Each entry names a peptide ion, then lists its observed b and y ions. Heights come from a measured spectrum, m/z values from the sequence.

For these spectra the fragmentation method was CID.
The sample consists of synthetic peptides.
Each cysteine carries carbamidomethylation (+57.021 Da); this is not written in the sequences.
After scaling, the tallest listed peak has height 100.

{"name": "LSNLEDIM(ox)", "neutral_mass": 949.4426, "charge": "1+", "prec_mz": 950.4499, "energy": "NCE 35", "masses": [394.164, 428.250, 523.207, 557.293, 636.291, 672.320, 750.334, 785.404, 837.366], "heights": [2, 7, 9, 12, 12, 40, 49, 100, 4], "label": ["y3", "b4", "y4", "b5", "y5", "b6", "y6", "b7", "y7"]}

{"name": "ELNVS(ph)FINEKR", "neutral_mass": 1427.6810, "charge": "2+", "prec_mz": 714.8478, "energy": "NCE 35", "masses": [243.134, 303.214, 330.195, 357.177, 403.730, 432.257, 456.245, 536.763, 546.299, 593.784, 623.244, 627.792, 650.326, 659.383, 770.312, 806.452, 883.396, 973.450, 997.439, 1072.519, 1126.482, 1186.562, 1254.577], "heights": [8, 100, 6, 32, 2, 21, 22, 50, 87, 56, 6, 10, 43, 56, 6, 79, 9, 64, 2, 24, 16, 4, 2], "label": ["b2", "y2", "y5 2+", "b3", "y6 2+", "y3", "b4", "y8 2+", "y4", "y9 2+", "b5", "b10 2+", "y10 2+", "y5", "b6", "y6", "b7", "y7", "b8", "y8", "b9", "y9", "b10"]}

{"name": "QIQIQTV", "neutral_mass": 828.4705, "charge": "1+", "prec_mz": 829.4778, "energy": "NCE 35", "masses": [242.150, 347.193, 370.208, 460.277, 483.293, 588.335, 611.351, 712.399], "heights": [5, 11, 64, 5, 79, 32, 90, 100], "label": ["b2", "y3", "b3", "y4", "b4", "y5", "b5", "b6"]}

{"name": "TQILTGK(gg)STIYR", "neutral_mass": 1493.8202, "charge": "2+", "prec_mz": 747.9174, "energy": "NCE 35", "masses": [230.114, 338.182, 343.198, 428.748, 451.266, 456.282, 469.756, 520.280, 552.314, 557.329, 576.822, 579.330, 614.351, 633.364, 639.346, 697.394, 856.489, 881.484, 938.505, 943.521, 1039.553, 1044.568, 1152.637, 1157.652, 1265.721, 1320.716], "heights": [27, 25, 37, 4, 14, 12, 2, 9, 19, 12, 9, 2, 4, 53, 50, 3, 22, 20, 88, 7, 100, 6, 70, 16, 32, 9], "label": ["b2", "y2", "b3", "b7 2+", "y3", "b4", "y7 2+", "y8 2+", "y4", "b5", "y9 2+", "b10 2+", "b6", "y10 2+", "y5", "y11 2+", "b7", "y6", "y7", "b8", "y8", "b9", "y9", "b10", "y10", "b11"]}